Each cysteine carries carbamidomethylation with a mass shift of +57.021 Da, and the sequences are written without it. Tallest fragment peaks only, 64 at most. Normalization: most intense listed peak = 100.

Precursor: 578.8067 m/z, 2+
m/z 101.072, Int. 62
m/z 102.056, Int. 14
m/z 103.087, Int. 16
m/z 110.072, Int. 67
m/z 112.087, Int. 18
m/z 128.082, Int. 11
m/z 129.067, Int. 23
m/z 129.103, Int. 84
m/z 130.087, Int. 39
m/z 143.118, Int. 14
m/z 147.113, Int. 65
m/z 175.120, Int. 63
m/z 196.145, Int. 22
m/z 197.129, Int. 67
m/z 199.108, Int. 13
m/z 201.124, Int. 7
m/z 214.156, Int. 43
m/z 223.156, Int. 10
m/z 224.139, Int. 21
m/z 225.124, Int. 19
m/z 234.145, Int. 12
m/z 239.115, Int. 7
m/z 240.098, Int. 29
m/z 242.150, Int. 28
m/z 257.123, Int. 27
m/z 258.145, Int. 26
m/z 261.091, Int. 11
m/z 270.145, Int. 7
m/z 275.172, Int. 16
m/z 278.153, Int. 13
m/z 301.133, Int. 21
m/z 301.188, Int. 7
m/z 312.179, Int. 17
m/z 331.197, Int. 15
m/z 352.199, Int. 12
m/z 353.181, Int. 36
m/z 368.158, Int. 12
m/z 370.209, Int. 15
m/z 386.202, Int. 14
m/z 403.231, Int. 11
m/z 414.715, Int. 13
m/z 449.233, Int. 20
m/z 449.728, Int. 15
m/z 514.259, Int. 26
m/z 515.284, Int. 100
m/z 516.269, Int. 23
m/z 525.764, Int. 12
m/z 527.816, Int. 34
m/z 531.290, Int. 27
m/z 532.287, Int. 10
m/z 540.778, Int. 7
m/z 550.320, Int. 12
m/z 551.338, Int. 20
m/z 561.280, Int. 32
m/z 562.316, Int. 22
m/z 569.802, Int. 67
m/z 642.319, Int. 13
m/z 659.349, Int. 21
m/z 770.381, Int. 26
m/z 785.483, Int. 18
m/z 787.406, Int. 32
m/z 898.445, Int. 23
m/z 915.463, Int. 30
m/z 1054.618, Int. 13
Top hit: QLQQQQQQK
Confidence in the match: very strong
Elemental formula: C47H81N17O17; Precursor mass error: -0.7 ppm; Explained intensity: 49%; Protein match: Zinc finger homeobox protein 3 (ZFHX3, Q15911); Measured neutral mass: 1155.599 Da; Residues whose order the peaks leave open: Q1-L2
Fragment matches:
129.103,y1-H2O
569.802,p-H2O 2+
147.113,y1
101.072,a1
214.156,a2
130.087,y1-NH3
353.181,b3-NH3
787.406,y6
915.463,y7
242.150,b2
531.290,y4
257.123,int. QQ
770.381,y6-NH3
258.145,y2-NH3
514.259,y4-NH3
898.445,y7-NH3
224.139,b2-H2O
659.349,y5
225.124,b2-NH3
275.172,y2
370.209,b3
449.728,y7-NH3 2+
386.202,y3-NH3
642.319,y5-NH3
352.199,b3-H2O
403.231,y3

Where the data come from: The sample material stems from Homo sapiens. Recorded for this sample: material: cell line; strain: TOV112D. Enzyme: trypsin. Which fragmentation method? HCD.